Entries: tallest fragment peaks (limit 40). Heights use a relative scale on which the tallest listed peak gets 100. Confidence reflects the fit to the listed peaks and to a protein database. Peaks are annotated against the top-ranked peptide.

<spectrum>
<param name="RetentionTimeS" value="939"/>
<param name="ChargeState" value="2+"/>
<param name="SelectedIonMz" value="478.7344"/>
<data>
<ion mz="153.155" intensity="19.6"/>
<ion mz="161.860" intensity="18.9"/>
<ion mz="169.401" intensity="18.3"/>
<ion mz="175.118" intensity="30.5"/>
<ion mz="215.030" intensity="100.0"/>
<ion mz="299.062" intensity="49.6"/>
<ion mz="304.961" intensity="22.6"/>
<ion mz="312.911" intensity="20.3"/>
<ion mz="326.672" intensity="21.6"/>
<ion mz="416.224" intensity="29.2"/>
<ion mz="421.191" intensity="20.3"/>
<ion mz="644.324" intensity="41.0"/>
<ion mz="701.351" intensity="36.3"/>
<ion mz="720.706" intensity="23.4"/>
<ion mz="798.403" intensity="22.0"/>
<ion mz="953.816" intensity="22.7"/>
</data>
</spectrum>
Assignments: y(1) = 175.118, y(4) = 416.224, y(6) = 644.324, y(7) = 701.351, y(8) = 798.403
ID: TGPGPMGPSR [99%]
Molecular formula: C39H65N13O13S
Calculated mass: 955.4546 Da
Explained intensity: 32%
Backbone bonds with an ion: 5 of 9
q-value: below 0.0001
Protein match: Carnitinyl-CoA dehydratase (echA5, A0A045HVY5)
Taxon: Mycobacterium tuberculosis

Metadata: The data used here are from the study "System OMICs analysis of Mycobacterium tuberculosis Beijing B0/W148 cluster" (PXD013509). Taxonomy: Mycobacterium tuberculosis. Sample conditions: material: cells; medium: Middlebrook 7H9 with OADC; extract: whole-cell lysate, in-gel trypsin digest. The digest was prepared with trypsin. MS instrument: Q Exactive.